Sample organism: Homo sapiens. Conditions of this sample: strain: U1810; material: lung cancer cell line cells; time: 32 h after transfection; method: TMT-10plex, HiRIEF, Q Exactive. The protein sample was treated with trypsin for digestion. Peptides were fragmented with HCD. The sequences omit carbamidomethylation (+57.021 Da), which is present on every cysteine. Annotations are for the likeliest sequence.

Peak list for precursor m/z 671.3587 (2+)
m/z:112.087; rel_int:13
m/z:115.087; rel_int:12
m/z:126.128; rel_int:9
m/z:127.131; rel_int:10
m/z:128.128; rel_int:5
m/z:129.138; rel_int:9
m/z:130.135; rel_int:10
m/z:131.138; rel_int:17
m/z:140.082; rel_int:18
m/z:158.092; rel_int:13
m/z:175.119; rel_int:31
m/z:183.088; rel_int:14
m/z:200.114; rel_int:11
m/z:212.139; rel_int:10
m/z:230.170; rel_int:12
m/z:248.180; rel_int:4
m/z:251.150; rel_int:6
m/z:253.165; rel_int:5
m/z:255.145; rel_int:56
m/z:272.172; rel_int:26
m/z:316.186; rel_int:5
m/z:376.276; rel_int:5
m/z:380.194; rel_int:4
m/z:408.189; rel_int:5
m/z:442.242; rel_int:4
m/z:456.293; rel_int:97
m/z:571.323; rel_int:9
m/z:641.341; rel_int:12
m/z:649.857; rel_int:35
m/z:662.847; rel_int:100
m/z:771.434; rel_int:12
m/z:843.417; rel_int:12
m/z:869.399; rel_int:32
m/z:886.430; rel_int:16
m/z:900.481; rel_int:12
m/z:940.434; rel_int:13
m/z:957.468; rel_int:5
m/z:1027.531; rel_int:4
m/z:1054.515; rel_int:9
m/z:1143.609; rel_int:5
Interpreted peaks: 175.119 = y1+ +R, 272.172 = y2+ +P, 456.293 = y4+ +AL, 571.323 = y5+ +D, 771.434 = y7+ +SL, 900.481 = y8+ +E, 200.114 = b1+ +[+43.0058]-R, 442.242 = b3+ +LE, 886.430 = b7+, 957.468 = b8+ +A, 158.092 = y1-NH3+, 255.145 = y2-NH3+, 869.399 = b7-NH3+, 940.434 = b8-NH3+, 662.847 = parent-NH3++, 112.087 = imm. R-NH3
Possible sequences:
1) [+43.0058]-RLEESLDALPR: 99%
Theoretical neutral mass: 1340.7048 Da | Precursor error: -1.5 ppm | Share of listed intensity explained: 66% | Protein's organism: Homo sapiens